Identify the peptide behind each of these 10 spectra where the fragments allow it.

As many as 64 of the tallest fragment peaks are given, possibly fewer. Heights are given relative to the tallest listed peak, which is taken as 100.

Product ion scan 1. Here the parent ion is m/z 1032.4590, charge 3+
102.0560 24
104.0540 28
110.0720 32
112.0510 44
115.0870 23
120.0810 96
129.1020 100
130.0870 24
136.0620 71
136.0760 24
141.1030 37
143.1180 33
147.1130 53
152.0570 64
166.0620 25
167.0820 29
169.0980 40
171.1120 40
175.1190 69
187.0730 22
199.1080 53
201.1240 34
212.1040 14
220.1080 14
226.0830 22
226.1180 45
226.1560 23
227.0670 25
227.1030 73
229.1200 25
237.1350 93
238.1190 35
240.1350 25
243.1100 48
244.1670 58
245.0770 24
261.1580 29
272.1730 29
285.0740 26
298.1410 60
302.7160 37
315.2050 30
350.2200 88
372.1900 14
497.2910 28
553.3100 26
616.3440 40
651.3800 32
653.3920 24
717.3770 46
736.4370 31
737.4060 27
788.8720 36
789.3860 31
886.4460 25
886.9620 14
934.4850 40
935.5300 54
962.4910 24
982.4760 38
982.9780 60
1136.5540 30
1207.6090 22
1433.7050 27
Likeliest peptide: VHLVGDSNS[+79.9663]N[+0.9840]SGSASPAPEASSSSATGGIQNK as its M+1 isotope
Match confidence: 0.30
Lower-ranked matches: VHLVGDSN[+0.9840]S[+79.9663]NSGSASPAPEASSSSATGGIQNK as its M+1 isotope [0.25]; VHLVGDSNSNSGSAS[+79.9663]PAPEASSSSATGGIQNK as its M+2 isotope [0.10]; VHLVGDS[+79.9663]NSNSGSASPAPEASSSSATGGIQNK as its M+2 isotope [0.10]; anything else [0.25]
Fragment annotation (first sequence): 102.0560 (immonium E), 110.0720 (immonium H), 129.1020 (y1-H2O), 130.0870 (y1-NH3), 147.1130 (y1), 237.1350 (b2), 261.1580 (y2), 298.1410 (int APE), 350.2200 (b3), 372.1900 (y3-NH3), 616.3440 (y6), 962.4910 (y10), 1136.5540 (y12), 1207.6090 (y13), 1433.7050 (y15)

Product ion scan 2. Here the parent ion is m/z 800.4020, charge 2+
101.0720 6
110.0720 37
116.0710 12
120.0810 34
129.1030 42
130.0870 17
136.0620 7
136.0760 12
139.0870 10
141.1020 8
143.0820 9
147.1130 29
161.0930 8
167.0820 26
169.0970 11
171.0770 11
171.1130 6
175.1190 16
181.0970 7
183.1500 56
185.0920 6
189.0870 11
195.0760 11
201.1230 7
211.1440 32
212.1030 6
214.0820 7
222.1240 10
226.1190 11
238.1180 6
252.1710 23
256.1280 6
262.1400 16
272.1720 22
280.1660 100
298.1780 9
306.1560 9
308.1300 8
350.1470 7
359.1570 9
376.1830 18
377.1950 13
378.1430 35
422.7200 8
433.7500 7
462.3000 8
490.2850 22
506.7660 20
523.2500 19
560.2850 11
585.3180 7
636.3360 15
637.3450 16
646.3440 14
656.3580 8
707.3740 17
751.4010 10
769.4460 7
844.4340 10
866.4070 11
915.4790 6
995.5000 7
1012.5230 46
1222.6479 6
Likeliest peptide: PLS[+79.9663]PLPAHALFNDK
Match confidence: 0.99
Lower-ranked matches: none
Fragment annotation: 110.0720 (immonium H), 120.0810 (immonium F), 129.1030 (y1-H2O), 130.0870 (y1-NH3), 141.1020 (int PA-CO), 147.1130 (y1), 169.0970 (int PA), 183.1500 (a2), 211.1440 (b2), 262.1400 (y2), 280.1660 (b3-H3PO4), 306.1560 (int PAH), 350.1470 (a3), 359.1570 (y3-NH3), 376.1830 (y3), 377.1950 (int PAHA), 378.1430 (b3), 422.7200 (y7^2), 433.7500 (b9-H3PO4^2), 506.7660 (y9^2), 523.2500 (y4), 636.3360 (y5), 637.3450 (int PAHALF), 646.3440 (y12-H3PO4^2), 707.3740 (y6), 844.4340 (y7), 995.5000 (y9-NH3), 1012.5230 (y9)

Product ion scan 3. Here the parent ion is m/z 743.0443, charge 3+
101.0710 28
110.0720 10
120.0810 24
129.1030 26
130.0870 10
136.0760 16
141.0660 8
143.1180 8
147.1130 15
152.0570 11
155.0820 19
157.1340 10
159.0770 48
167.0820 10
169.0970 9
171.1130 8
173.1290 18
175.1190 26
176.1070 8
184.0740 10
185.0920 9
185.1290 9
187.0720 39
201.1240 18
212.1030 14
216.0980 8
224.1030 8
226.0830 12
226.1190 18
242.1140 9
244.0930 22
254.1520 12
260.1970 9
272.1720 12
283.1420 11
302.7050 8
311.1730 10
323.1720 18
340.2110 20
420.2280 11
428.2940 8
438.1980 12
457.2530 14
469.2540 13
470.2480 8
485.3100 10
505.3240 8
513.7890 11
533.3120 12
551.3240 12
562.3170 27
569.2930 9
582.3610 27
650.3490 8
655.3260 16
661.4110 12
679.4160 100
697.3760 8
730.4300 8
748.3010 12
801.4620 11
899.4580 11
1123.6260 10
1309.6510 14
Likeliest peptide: DAGSGSLPRT[+79.9663]PTDLVPPGPALK as its M+1 isotope
Match confidence: 0.50
Lower-ranked matches: DAGSGSLPRTPT[+79.9663]DLVPPGPALK as its M+1 isotope [0.15]; DAGSGS[+79.9663]LPRTPTDLVPPGPALK as its M+1 isotope [0.15]; DAGS[+79.9663]GSLPRTPTDLVPPGPALK as its M+1 isotope [0.05]
Fragment annotation (first sequence): 129.1030 (y1-H2O), 130.0870 (y1-NH3), 147.1130 (y1), 159.0770 (a2), 187.0720 (b2), 216.0980 (a3), 226.0830 (b3-H2O), 226.1190 (int GPA), 244.0930 (b3), 260.1970 (y2), 323.1720 (int PGPA), 340.2110 (y7^2), 420.2280 (int PPGPA), 485.3100 (y5), 533.3120 (int PPGPAL), 582.3610 (y6), 679.4160 (y7), 748.3010 (int PRT[+79.9663]PTD), 899.4580 (b19-H3PO4^2)

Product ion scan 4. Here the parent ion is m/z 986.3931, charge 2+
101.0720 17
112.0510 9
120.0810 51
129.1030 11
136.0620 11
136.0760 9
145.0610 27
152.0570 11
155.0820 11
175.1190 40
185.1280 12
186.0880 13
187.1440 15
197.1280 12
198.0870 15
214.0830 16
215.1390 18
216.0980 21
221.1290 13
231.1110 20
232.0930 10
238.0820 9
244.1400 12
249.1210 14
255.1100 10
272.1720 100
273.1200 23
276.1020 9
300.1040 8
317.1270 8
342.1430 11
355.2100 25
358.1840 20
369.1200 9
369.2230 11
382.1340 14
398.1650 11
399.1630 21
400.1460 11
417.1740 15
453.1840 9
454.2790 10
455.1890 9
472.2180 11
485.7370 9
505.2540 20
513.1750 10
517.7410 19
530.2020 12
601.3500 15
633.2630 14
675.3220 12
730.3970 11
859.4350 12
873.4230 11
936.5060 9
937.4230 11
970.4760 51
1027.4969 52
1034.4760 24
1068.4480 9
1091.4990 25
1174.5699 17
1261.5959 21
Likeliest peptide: SGSQGMSFGPPTSM[+15.9949]FNS[+79.9663]R as its M+1 isotope
Match confidence: 0.99
Lower-ranked matches: none
Fragment annotation: 101.0720 (immonium Q), 120.0810 (immonium F), 145.0610 (b2), 175.1190 (y1), 214.0830 (b3-H2O), 232.0930 (b3), 244.1400 (y2-H3PO4), 255.1100 (int GSQ-H2O), 273.1200 (int GSQ), 276.1020 (int GMS), 317.1270 (int QGM), 342.1430 (b4-H2O), 358.1840 (y3-H3PO4), 399.1630 (b5-H2O), 400.1460 (b5-NH3), 417.1740 (b5), 505.2540 (y4-H3PO4), 517.7410 (y9-H3PO4^2), 530.2020 (b6-H2O), 937.4230 (y8-H3PO4), 1034.4760 (y9-H3PO4), 1068.4480 (y9-CH4SO), 1091.4990 (y10-H3PO4)

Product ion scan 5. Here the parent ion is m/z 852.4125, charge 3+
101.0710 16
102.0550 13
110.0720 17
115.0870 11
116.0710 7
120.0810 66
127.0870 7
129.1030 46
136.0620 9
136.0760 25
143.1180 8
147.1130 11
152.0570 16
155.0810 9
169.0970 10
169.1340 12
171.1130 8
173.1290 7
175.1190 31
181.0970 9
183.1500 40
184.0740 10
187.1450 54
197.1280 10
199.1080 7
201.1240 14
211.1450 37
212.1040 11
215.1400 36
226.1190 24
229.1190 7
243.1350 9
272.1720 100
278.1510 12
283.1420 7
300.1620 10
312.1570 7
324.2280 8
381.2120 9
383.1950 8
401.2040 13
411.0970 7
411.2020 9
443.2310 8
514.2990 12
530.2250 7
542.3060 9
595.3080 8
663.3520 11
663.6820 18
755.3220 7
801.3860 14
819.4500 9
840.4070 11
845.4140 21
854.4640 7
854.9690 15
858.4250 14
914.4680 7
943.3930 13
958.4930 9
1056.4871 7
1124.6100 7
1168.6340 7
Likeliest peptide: TLADLTDGALESTPLLSTSNTT[+79.9663]PR as its M+1 isotope
Match confidence: 0.50
Lower-ranked matches: TLADLTDGALESTPLLSTS[+79.9663]NTTPR as its M+1 isotope [0.15]; TLADLTDGALESTPLLSTSNT[+79.9663]TPR as its M+1 isotope [0.10]; TLADLTDGALESTPLLS[+79.9663]TSNTTPR as its M+1 isotope [0.05]; anything else [0.20]
Fragment annotation (first sequence): 102.0550 (immonium E), 175.1190 (y1), 187.1450 (a2), 197.1280 (b2-H2O), 215.1400 (b2), 272.1720 (y2), 324.2280 (int PLL), 383.1950 (b4-H2O), 401.2040 (b4), 755.3220 (y6), 840.4070 (b9-H2O), 845.4140 (y8-H3PO4), 858.4250 (b9), 943.3930 (y8), 958.4930 (y9-H3PO4), 1056.4871 (y9), 1168.6340 (y11-H3PO4)

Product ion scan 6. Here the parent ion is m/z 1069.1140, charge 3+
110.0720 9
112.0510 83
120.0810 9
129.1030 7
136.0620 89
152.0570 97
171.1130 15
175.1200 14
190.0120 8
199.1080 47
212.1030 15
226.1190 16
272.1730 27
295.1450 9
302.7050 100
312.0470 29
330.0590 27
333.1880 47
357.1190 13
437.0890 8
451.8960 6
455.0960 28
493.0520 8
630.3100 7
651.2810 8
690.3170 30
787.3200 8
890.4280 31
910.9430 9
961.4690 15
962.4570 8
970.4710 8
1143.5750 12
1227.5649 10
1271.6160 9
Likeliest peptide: TPNPQS[+79.9663]SSSSSQSQSQHQS[+79.9663]LASIQNDSAR as its M+1 isotope
Match confidence: 0.10
Lower-ranked matches: TPNPQSS[+79.9663]SSSSQSQSQHQS[+79.9663]LASIQNDSAR as its M+1 isotope [0.10]; TPNPQSSSSSSQSQS[+79.9663]QHQS[+79.9663]LASIQNDSAR as its M+1 isotope [0.10]; TPNPQSSS[+79.9663]SSSQSQSQHQS[+79.9663]LASIQNDSAR as its M+1 isotope [0.10]; anything else [0.60]
Fragment annotation (first sequence): 110.0720 (immonium H), 171.1130 (a2), 175.1200 (y1), 199.1080 (b2), 333.1880 (y3), 690.3170 (y6), 890.4280 (y8), 961.4690 (y9), 1143.5750 (y11-H3PO4)

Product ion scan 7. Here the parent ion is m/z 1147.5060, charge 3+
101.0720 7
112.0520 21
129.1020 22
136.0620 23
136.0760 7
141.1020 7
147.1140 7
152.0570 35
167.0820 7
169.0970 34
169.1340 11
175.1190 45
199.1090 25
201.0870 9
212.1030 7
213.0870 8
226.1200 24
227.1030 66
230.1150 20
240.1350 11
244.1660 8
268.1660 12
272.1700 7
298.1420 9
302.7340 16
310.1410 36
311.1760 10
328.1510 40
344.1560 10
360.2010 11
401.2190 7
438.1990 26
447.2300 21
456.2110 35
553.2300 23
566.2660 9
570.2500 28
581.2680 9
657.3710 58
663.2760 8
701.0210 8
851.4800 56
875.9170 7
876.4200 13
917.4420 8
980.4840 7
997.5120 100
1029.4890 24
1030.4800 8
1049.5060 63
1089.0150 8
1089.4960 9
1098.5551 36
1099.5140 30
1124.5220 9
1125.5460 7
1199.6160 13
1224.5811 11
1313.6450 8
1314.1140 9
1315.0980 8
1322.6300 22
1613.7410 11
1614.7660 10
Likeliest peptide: GAPETQNPVAEAGGSGS[+79.9663]VHGNENTTPNEPLSGQR as its M+1 isotope
Match confidence: 0.45
Lower-ranked matches: GAPETQNPVAEAGGS[+79.9663]GSVHGNENTTPNEPLSGQR as its M+1 isotope [0.35]; GAPETQN[+0.9840]PVAEAGGS[+79.9663]GSVHGNENTTPNEPLSGQR [0.05]
Fragment annotation (first sequence): 101.0720 (a2), 175.1190 (y1), 226.1200 (b3), 268.1660 (int PVA), 298.1420 (int APE), 310.1410 (int PET-H2O), 328.1510 (int PET), 344.1560 (int TQN), 360.2010 (y3), 438.1990 (b5-H2O), 447.2300 (y4), 456.2110 (b5), 566.2660 (b6-H2O), 657.3710 (y6), 875.9170 (y16^2), 876.4200 (b9-H2O), 980.4840 (y9-NH3), 997.5120 (y9), 1089.0150 (y22-H3PO4^2), 1098.5551 (y10), 1124.5220 (y23-H3PO4^2), 1199.6160 (y11), 1224.5811 (y25-H3PO4^2), 1313.6450 (y12), 1322.6300 (y27-H3PO4^2), 1613.7410 (y15)

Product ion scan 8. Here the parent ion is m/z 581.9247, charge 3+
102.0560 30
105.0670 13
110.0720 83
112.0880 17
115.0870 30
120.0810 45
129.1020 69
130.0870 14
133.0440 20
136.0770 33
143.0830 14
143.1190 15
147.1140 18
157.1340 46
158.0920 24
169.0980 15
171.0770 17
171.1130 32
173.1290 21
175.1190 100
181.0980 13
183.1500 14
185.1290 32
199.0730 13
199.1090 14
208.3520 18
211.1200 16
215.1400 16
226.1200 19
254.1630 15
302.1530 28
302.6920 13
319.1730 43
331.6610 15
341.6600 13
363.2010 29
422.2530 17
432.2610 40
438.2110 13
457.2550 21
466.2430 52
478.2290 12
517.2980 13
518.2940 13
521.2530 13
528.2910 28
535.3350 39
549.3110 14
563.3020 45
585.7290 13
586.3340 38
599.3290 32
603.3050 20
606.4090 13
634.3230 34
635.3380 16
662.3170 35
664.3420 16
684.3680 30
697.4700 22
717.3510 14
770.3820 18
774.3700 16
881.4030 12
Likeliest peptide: ARS[+79.9663]STGLDTGNHFGSR as its M+1 isotope
Match confidence: 0.40
Lower-ranked matches: ARSS[+79.9663]TGLDTGNHFGSR as its M+1 isotope [0.25]; ARSST[+79.9663]GLDTGNHFGSR as its M+1 isotope [0.25]
Fragment annotation (first sequence): 110.0720 (immonium H), 112.0880 (immonium R-NH3), 120.0810 (immonium F), 158.0920 (y1-NH3), 175.1190 (y1), 211.1200 (b2-NH3), 302.1530 (y5^2), 319.1730 (y3), 438.2110 (y8^2), 466.2430 (y4), 603.3050 (y5), 717.3510 (y6), 770.3820 (b8-H3PO4), 774.3700 (y7)

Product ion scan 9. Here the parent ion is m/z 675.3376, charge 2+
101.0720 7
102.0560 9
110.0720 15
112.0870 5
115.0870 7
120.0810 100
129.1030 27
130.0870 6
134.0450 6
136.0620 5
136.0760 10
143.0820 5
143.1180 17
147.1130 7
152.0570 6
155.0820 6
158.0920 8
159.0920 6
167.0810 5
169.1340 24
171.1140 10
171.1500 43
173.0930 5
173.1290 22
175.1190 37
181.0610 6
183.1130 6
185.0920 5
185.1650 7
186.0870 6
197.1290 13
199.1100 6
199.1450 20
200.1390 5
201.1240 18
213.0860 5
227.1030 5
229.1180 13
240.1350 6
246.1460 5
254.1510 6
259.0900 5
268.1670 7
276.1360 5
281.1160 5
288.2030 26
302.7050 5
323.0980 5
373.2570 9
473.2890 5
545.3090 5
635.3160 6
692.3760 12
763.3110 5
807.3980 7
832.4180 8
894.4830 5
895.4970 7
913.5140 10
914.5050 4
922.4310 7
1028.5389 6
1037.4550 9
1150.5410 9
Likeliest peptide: VVLDDDFGDVVR as its M+1 isotope
Match confidence: 0.99
Lower-ranked matches: none
Fragment annotation: 112.0870 (immonium R-NH3), 120.0810 (immonium F), 158.0920 (y1-NH3), 171.1500 (a2), 175.1190 (y1), 199.1450 (b2), 373.2570 (y3), 545.3090 (y5), 692.3760 (y6), 807.3980 (y7), 922.4310 (y8), 1037.4550 (y9), 1150.5410 (y10)

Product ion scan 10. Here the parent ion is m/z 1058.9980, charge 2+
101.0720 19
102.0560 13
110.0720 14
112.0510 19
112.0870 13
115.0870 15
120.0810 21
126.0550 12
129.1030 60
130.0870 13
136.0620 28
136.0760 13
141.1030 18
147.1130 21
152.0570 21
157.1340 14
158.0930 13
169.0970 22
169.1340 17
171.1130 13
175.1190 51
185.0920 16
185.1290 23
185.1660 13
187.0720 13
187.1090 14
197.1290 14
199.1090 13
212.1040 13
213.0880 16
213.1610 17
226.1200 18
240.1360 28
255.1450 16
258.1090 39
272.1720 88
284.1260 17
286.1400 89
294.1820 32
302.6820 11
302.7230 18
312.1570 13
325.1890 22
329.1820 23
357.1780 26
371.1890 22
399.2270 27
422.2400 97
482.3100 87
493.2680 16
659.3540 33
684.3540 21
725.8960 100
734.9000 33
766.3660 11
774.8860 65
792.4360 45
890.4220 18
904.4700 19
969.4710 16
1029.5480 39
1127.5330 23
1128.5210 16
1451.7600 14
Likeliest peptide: ADVLAPPVQPAS[+79.9663]PSGS[+79.9663]PLPR as its M+1 isotope
Match confidence: 0.75
Lower-ranked matches: ADVLAPPVQPAS[+79.9663]PS[+79.9663]GSPLPR as its M+1 isotope [0.10]
Fragment annotation (first sequence): 101.0720 (immonium Q), 112.0870 (immonium R-NH3), 158.0930 (y1-NH3), 175.1190 (y1), 187.0720 (b2), 255.1450 (y2-NH3), 272.1720 (y2), 286.1400 (b3), 294.1820 (int PPV), 325.1890 (int PVQ), 399.2270 (b4), 422.2400 (int PPVQ), 482.3100 (y4), 774.8860 (y15-H3PO4^2), 792.4360 (y8-H3PO4), 890.4220 (y8), 1127.5330 (y11-H3PO4)

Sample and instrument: Source organism: Neurospora crassa. Proteins were subjected to digestion with trypsin. The mass spectrometer was Q Exactive.